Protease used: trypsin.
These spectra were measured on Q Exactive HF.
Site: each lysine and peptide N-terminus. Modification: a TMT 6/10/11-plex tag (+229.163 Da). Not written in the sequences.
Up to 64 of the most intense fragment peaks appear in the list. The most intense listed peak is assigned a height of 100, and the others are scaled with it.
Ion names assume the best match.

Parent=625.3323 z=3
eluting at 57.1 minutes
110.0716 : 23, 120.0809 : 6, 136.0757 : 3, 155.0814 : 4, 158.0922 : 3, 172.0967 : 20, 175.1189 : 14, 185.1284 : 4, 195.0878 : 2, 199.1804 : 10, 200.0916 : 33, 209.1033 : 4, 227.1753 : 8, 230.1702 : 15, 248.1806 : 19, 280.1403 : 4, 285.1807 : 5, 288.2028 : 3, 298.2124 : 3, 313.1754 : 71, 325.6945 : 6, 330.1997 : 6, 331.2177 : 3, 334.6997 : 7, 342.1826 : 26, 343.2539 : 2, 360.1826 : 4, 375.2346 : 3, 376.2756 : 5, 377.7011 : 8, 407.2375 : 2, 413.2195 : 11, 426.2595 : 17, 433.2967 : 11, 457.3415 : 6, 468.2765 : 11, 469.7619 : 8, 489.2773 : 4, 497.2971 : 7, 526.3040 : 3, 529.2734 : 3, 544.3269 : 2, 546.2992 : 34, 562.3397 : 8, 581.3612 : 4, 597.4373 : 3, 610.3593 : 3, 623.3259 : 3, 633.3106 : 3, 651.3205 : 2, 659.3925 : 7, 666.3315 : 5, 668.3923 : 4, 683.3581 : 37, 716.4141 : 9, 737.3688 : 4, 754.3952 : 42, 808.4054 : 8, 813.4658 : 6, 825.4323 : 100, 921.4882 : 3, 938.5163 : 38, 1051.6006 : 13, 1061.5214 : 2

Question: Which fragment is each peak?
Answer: y1 376.2756 | y2 433.2967 | y3 562.3397 | y4 659.3925 | y4++ 330.1997 | y5 716.4141 | y6 813.4658 | y6++ 407.2375 | b1 331.2177 | b2 468.2765 | b3 581.3612 | b4 668.3923 | b4++ 334.6997 | b7 1061.5214 | y3-H2O 544.3269 | b4-H2O++ 325.6945 | immonium H 110.0716 | immonium F 120.0809 | tag ion 230.1702

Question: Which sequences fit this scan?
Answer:
- THLSFMDPGPEGK, probability 99%

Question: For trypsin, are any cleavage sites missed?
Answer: Missed cleavages: none.

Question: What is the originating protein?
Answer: Phosphorylase b kinase regulatory subunit (PHKA1, A0A3Q2IC82), residues 614 to 626.

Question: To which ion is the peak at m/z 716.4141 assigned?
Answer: For m/z 716.4141, the assignment is y5: the last 5 residues (GPEGK), charge 1+.